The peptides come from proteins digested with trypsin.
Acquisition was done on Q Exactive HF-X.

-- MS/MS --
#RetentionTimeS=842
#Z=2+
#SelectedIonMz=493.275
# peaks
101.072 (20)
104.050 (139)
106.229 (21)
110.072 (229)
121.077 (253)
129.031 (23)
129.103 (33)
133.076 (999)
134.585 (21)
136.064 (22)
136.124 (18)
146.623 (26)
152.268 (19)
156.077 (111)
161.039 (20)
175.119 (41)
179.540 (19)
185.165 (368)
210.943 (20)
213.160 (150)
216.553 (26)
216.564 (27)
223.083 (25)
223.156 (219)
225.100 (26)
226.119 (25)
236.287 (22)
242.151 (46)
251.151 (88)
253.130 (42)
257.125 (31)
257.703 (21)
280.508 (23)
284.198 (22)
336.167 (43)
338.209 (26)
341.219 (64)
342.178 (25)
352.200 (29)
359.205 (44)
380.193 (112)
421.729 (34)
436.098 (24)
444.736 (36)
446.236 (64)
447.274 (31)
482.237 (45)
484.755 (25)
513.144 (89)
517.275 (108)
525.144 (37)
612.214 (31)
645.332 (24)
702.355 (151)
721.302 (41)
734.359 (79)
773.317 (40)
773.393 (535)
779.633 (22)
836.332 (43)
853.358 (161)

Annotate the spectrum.
175.12: y1 +R, 359.21: y3 +PS, 446.24: y4 +S, 517.28: y5 +A, 645.33: y6 +Q, 702.36: y7 +G, 773.39: y8 +A, 213.16: b2 +VI, 284.20: b3 +A, 341.22: b4 +G, 342.18: y3-NH3, 185.17: a2, 242.15: int(IAG), 257.13: int(AGQ), 101.07: imm. Q

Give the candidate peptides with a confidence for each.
{"VIAGQASPSR": 0.99}

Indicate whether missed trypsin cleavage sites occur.
Missed cleavages: none.

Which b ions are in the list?
b2, b3 and b4.